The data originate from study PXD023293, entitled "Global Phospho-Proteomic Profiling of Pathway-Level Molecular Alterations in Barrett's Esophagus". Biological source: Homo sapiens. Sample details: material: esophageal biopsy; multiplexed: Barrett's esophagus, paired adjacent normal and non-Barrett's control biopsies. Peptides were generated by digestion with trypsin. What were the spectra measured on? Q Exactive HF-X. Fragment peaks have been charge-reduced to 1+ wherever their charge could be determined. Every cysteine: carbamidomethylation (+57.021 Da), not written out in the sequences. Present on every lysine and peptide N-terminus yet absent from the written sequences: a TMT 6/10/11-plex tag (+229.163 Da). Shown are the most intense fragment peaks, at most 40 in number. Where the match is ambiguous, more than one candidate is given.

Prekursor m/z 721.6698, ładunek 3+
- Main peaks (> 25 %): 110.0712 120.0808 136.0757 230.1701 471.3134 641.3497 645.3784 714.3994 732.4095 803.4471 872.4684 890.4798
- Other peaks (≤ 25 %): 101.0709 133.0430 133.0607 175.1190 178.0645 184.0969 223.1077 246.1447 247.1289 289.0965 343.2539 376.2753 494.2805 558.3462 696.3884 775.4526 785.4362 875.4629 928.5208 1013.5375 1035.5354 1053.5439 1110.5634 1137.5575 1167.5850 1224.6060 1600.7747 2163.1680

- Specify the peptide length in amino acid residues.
  21 residues in total.

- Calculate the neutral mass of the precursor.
  2161.988 Da [(m/z − 1.00728) × 3].

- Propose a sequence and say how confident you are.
  LQSSSASYGGGFGGGSCQLGG, 99%

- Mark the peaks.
  136.08 immonium Y | 872.47 b7-H2O | 120.08 immonium F | 890.48 b7 | 803.45 b6 | 230.17 cleaved tag | 732.41 b5 | 714.40 b5-H2O | 471.31 b2 | 645.38 b4 | 289.10 internal CQ | 1224.61 b11 | 558.35 b3 | 785.44 b6-H2O | 343.25 b1 | 133.04 immonium C(cam) | 1110.56 b9 | 133.06 y2 | 1167.59 b10 | 101.07 immonium Q | 1053.54 b8 | 1035.54 b8-H2O | 775.45 a6 | 246.14 y3

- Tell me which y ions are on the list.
  y2 and y3.

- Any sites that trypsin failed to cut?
  Zero.

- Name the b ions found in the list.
  b1, b2, b3, b4, b5, b6, b7, b8, b9, b10 and b11.